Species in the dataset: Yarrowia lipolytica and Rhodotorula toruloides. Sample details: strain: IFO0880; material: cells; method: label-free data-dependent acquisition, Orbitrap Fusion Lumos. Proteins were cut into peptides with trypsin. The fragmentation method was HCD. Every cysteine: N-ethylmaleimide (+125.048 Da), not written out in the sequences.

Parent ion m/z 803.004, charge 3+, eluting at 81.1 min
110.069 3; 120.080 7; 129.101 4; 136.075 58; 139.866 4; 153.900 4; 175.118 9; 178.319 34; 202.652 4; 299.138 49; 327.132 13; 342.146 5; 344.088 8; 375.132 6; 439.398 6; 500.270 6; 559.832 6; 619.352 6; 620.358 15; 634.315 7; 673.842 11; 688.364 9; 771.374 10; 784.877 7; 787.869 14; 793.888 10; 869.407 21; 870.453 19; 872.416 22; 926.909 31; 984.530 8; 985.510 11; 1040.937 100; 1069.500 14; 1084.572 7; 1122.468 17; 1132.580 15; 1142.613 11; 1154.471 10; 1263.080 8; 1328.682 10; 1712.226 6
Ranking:
1. YYCDYCDVFLTHDSASVR	0.99
Modified residues: only the fixed ones | Molecular formula: C107H147N25O35S2 | Theoretical neutral mass: 2405.9933 Da | Intensity explained: 67% | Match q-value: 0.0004 | Neutral mass: 2405.990 Da | Residues whose order the peaks leave open: D7-V8, D13-V17
Assigned peaks:
* 110.069 = imm(H)
* 120.080 = imm(F)
* 136.075 = imm(Y)
* 175.118 = y1
* 299.138 = a2
* 327.132 = b2
* 344.088 = int. CD
* 634.315 = y6
* 673.842 = y12(2+)
* 771.374 = y7
* 787.869 = y13(2+)
* 869.407 = y14(2+)
* 872.416 = y8
* 926.909 = y15(2+)
* 985.510 = y9
* 1040.937 = y16(2+)
* 1122.468 = y17(2+)
* 1132.580 = y10
* 1328.682 = y12-18